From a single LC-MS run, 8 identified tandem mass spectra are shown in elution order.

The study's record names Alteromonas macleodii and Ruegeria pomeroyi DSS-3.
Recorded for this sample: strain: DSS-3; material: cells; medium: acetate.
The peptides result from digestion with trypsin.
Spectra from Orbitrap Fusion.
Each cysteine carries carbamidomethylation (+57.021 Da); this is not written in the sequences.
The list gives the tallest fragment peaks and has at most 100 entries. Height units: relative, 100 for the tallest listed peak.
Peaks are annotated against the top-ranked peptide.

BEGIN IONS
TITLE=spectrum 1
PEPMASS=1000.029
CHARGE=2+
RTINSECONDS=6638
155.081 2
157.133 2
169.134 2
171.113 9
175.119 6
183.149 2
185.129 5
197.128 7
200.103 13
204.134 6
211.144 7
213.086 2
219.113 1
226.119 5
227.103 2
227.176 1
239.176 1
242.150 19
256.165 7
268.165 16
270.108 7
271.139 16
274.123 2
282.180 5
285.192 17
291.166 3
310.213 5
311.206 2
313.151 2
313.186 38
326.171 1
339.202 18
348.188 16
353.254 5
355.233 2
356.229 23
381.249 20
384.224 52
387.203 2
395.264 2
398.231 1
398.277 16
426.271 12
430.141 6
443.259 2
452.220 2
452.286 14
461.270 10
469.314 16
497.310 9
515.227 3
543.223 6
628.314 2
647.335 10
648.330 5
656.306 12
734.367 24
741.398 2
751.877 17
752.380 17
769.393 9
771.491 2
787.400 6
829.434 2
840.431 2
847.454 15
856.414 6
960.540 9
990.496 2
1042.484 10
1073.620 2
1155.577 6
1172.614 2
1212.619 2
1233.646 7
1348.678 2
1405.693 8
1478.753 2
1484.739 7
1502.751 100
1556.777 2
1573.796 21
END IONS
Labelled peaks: y2 = 204.134; y3 = 291.166; y4 = 348.188; y5 = 461.270; y7 = 647.335; y8 = 734.367; y9 = 847.454; y10 = 960.540; y11 = 1073.620; y12 = 1233.646; y13 = 1348.678; y14 = 1405.693; y15 = 1502.751; y15^2 = 751.877; y16 = 1573.796; y16^2 = 787.400; b2 = 171.113; b3 = 242.150; b4 = 313.186; b5 = 426.271; b6 = 497.310; y5-18 = 443.259; y9-18 = 829.434; y15-18 = 1484.739; a4 = 285.192; a5 = 398.277; a6 = 469.314; int PG = 155.081; int AL-28 = 157.133; int AL = 185.129; int GAA = 200.103; int APG = 226.119; int LL = 227.176; int AAL = 256.165; int PGD = 270.108; int CL = 274.123; int LAP = 282.180; int LAPG = 339.202; int CLL = 387.203; int PGDC = 430.141; int PGDCL = 543.223; int PGDCLL = 656.306; y15^2+i = 752.380
Potential peptides:
- LGAALAPGDCLLLSGEIGSGK (0.99)
Formula: C86H147N23O29S
Species: Ruegeria pomeroyi

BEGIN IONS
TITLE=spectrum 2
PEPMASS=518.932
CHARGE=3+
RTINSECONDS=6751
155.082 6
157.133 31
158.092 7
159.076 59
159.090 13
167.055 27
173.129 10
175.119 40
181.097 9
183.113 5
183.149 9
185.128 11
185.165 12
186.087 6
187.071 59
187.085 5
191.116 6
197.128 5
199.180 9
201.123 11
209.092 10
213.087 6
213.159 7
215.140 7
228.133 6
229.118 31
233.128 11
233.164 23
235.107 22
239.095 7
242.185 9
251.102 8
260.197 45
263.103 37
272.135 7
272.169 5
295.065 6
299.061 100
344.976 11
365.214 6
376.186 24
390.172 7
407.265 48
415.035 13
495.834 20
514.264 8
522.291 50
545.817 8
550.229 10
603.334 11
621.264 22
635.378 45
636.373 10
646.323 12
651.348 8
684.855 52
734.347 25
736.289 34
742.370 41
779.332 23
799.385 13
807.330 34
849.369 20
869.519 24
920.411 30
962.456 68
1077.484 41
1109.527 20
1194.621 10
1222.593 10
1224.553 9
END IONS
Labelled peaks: y2 = 260.197; y3 = 407.265; y4 = 522.291; y5 = 635.378; y9^2 = 545.817; y10^2 = 603.334; y11^2 = 684.855; y12^2 = 742.370; b2 = 187.071; b5 = 621.264; b6 = 736.289; b7 = 807.330; b8 = 920.411; y2-18 = 242.185; a2 = 159.076; a7 = 779.332; int IDF = 376.186; int DYDR = 550.229
Potential peptides:
- ADYDRDALIDFLK (0.99)
Formula: C70H107N17O23
Species: Ruegeria pomeroyi

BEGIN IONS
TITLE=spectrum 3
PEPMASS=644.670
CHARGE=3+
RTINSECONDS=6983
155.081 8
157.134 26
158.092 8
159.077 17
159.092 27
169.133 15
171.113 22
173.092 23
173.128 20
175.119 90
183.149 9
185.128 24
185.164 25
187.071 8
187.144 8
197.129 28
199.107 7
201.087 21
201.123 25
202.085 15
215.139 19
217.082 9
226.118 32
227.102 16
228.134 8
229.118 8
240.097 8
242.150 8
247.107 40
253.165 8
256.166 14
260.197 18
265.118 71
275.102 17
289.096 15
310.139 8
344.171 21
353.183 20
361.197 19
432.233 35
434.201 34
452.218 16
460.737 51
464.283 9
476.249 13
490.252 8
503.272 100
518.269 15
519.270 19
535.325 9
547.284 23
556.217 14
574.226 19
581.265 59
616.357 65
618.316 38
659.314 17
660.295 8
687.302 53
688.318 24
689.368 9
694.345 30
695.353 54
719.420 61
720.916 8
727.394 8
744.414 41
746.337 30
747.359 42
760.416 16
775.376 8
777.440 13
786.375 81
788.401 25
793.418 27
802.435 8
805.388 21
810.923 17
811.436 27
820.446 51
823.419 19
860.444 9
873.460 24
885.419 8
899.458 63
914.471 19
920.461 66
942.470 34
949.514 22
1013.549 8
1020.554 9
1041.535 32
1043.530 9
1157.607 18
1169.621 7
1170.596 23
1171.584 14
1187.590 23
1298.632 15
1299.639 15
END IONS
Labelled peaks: y2 = 260.197; y4 = 464.283; y5 = 535.325; y6 = 695.353; y7 = 823.419; y8 = 920.461; y8^2 = 460.737; y15^2 = 873.460; b2 = 187.071; b5 = 574.226; b6 = 687.302; b7 = 786.375; b8 = 899.458; y8-17^2 = 452.218; b5-18 = 556.217; a2 = 159.077; a6 = 659.314; int CAG = 289.096
Potential peptides:
- DAYSHLVLLPQCAGFLK (0.99)
Formula: C89H138N22O24S
Species: Ruegeria pomeroyi
Probably mixed in: EYSDLRPVVEQIAAWR, 3+, precursor 644.67. Ions: y1 = 175.119; y2 = 361.197; y3 = 432.233; y4 = 503.272; y5 = 616.357; y6 = 744.414

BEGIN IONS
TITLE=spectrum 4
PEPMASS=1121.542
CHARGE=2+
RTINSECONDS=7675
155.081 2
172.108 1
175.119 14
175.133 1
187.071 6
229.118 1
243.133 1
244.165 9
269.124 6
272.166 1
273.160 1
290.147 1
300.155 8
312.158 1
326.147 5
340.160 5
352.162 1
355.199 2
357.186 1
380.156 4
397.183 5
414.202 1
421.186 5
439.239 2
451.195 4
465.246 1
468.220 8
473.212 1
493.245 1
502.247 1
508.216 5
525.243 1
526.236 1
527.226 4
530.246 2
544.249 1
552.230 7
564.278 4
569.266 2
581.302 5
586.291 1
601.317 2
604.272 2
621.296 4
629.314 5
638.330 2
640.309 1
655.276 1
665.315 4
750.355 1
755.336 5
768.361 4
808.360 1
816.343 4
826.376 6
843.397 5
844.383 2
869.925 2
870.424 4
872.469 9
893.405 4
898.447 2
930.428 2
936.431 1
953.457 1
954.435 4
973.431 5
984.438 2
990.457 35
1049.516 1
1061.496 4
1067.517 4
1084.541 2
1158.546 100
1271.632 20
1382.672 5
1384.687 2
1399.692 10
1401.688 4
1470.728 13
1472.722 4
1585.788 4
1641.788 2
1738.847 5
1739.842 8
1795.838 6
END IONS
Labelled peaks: y1 = 175.119; y2 = 290.147; y3 = 421.186; y4 = 552.230; y5 = 665.315; y7 = 893.405; y8 = 990.457; y9 = 1061.496; y10 = 1158.546; y11 = 1271.632; y12 = 1399.692; y13 = 1470.728; y15 = 1641.788; y16 = 1738.847; y16^2 = 869.925; b2 = 187.071; b3 = 300.155; b9 = 843.397; b11 = 1084.541; y8-17 = 973.431; y12-17 = 1382.672; b7-18 = 640.309; b8-17 = 755.336; b9-17 = 826.376; b10-18 = 953.457; b10-17 = 954.435; b11-17 = 1067.517; int GP = 155.081; int EL = 243.133; int PGN = 269.124; int GPGN = 326.147; int PGNA = 340.160; int PPML = 439.239; int PGNAQ = 468.220; int PGNAQL = 581.302; y16^2+i = 870.424; y16+i = 1739.842
Potential peptides:
- GELFGPGNAQLPAPPMLMMDR (0.99)
Formula: C98H156N26O28S3
Species: Ruegeria pomeroyi

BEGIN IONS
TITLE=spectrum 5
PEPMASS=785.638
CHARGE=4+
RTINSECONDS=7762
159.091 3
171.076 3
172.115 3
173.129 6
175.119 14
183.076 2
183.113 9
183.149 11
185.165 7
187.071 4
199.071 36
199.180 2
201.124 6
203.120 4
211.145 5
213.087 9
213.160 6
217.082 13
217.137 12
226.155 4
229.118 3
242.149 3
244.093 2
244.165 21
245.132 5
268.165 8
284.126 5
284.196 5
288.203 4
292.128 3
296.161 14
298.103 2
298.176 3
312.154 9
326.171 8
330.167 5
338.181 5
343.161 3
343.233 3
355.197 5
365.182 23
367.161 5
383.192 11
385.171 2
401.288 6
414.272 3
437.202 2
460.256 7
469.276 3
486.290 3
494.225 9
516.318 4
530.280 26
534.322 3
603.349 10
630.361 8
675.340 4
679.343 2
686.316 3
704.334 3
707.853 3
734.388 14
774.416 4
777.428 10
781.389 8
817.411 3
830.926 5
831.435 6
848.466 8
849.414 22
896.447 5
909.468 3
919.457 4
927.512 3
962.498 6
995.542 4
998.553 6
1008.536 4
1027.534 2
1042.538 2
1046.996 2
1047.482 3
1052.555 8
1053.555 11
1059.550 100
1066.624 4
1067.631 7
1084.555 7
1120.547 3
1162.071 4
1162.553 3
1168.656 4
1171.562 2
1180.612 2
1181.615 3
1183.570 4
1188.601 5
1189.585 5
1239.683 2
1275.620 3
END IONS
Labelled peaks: y2 = 244.165; y4 = 486.290; y9 = 1027.534; y10 = 1084.555; y13^2 = 707.853; y14^2 = 781.389; y15^2 = 830.926; y16^2 = 896.447; y21^2 = 1162.071; b2 = 245.132; b7 = 704.334; b8 = 817.411; y2-18 = 226.155; y3-18 = 355.197; b7-18 = 686.316; b12-18 = 1183.570; a2 = 217.137; y15^2+i = 831.435
Potential peptides:
- MISVGDTLPDATFMVFSDKGPETVDLEPK (0.90)
Formula: C139H219N31O47S2
Species: Ruegeria pomeroyi
Probably mixed in: VIAAGGIDPDVYQGFAFGIGIDR, 3+, precursor 784.40. Ions: y1 = 175.119; b2 = 213.160; b3 = 284.196; b6 = 469.276; y6 = 630.361; y7 = 777.428; y8 = 848.466; b10 = 909.468; b11 = 1008.536; y10 = 1052.555; y11 = 1180.612

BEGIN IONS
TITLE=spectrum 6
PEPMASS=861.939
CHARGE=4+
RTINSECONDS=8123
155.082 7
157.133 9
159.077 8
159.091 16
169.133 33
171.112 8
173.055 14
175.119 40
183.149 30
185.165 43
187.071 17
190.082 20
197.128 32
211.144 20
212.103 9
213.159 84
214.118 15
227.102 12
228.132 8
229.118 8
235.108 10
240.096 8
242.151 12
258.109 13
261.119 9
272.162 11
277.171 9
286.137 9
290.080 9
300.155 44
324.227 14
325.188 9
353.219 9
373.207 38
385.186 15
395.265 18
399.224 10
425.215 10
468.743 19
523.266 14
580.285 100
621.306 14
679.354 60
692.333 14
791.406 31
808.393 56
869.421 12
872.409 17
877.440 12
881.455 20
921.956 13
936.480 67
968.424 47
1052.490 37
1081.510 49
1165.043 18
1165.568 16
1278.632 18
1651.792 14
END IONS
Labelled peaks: y1 = 175.119; y4 = 523.266; y5 = 580.285; y6 = 679.354; y7 = 808.393; y8 = 968.424; y9 = 1081.510; y21^2 = 1165.043; b2 = 213.159; a2 = 185.165; int VGA = 228.132; int AAV = 242.151; int EVG = 286.137; int LIP = 324.227; int SSVV = 373.207; int PGFTFA = 621.306
Potential peptides:
- VLIPGFTFAAVPSSVVHADCVPVLCEVGANYR (0.90)
Formula: C156H242N40O44S2
Species: Ruegeria pomeroyi

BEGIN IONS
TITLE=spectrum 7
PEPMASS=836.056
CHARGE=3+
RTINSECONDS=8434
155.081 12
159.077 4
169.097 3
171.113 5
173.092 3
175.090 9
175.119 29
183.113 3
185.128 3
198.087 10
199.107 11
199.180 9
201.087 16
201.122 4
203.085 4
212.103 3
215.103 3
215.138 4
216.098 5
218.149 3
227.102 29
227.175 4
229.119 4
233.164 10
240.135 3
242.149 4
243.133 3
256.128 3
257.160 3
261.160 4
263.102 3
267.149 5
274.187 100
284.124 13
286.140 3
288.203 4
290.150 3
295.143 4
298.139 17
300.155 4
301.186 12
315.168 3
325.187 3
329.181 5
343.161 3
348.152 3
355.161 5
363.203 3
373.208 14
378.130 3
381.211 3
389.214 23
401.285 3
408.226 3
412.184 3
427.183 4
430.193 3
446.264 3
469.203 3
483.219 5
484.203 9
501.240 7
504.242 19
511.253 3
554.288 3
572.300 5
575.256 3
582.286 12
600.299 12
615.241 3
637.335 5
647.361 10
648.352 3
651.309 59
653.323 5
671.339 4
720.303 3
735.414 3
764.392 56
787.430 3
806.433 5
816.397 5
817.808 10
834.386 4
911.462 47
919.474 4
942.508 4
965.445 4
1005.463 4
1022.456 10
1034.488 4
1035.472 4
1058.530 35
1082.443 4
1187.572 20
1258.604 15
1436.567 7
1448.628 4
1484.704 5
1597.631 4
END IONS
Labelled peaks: y1 = 175.119; y2 = 274.187; y3 = 389.214; y4 = 504.242; y5 = 651.309; y6 = 764.392; y7 = 911.462; y8 = 1058.530; y9 = 1187.572; y10 = 1258.604; y12 = 1484.704; b2 = 159.077; b3 = 216.098; b4 = 329.181; b7 = 600.299; b8 = 671.339; b10 = 965.445; b11 = 1022.456; b15 = 1448.628; y2-17 = 257.160; b3-18 = 198.087; b6-18 = 483.219; b7-18 = 582.286; b8-18 = 653.323; a4 = 301.186; a7 = 572.300; int GP = 155.081; int GI = 171.113; int EA-28 = 173.092; int PE-28 = 199.107; int EA = 201.087; int DV = 215.103; int PE = 227.102; int FL-28 = 233.164; int FL = 261.160; int FD = 263.102; int FF-28 = 267.149; int GPE = 284.124; int IGD = 286.140; int FF = 295.143; int PEA = 298.139; int SGIG = 315.168; int GIGD = 343.161; int AEF = 348.152; int GPEA = 355.161; int FDD = 378.130; int FFL = 408.226; int PEAE = 427.183
Potential peptides:
- ASGIGDVAYMGPEAEFFLFDDVR (0.99)
Formula: C114H164N26O36S
Species: Ruegeria pomeroyi

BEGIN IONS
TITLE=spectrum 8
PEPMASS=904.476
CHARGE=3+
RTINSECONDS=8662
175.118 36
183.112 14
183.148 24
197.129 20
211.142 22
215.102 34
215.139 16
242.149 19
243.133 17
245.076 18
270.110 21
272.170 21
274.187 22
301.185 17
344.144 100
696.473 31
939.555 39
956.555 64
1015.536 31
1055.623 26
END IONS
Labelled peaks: y1 = 175.118; y2 = 274.187; y6 = 696.473; y8 = 939.555; b2 = 215.102; b3 = 344.144; int IP-28 = 183.148; int IP = 211.142; int EI-28 = 215.139; int QL = 242.149; int EI = 243.133; int DE = 245.076; int PGD = 270.110
Potential peptides:
- VDEIPEPGDFFTAQLLNEPLLVVR (0.90)
Formula: C125H195N29O38
Species: Ruegeria pomeroyi